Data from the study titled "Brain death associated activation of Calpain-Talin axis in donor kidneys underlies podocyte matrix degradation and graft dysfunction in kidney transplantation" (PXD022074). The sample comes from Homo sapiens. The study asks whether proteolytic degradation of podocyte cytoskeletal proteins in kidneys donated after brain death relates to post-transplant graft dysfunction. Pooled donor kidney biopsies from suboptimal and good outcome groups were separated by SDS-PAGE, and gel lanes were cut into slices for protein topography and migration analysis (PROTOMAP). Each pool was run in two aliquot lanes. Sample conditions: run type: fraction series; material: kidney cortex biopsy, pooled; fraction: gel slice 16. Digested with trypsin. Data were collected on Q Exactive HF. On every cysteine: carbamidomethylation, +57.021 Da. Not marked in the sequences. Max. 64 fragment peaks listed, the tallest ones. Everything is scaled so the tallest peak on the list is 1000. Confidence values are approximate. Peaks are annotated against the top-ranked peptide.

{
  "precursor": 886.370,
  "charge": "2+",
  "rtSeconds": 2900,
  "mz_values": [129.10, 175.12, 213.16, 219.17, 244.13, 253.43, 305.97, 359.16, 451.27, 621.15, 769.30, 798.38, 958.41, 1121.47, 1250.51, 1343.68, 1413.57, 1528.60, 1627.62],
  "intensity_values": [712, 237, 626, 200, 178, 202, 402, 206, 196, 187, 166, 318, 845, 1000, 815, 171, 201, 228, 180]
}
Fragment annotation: [(175.12, "y1"), (451.27, "y3"), (798.38, "y6"), (958.41, "y7"), (1121.47, "y8"), (1250.51, "y9"), (1413.57, "y10"), (1528.60, "y11"), (244.13, "b2"), (359.16, "b3")]
Ranking: {"KDDYEYCMSEYLR": 0.99}
PTMs: only the fixed ones
Chemical formula: C76H110N18O27S2
Theoretical neutral mass: 1770.7229 Da
Explained intensity: 60%
Backbone bonds with an ion: 8 of 12
Organism: Homo sapiens
Precursor neutral mass: 1770.725 Da
Order not fixed by the main ion series: K1-D2, M8-E10, Y11-L12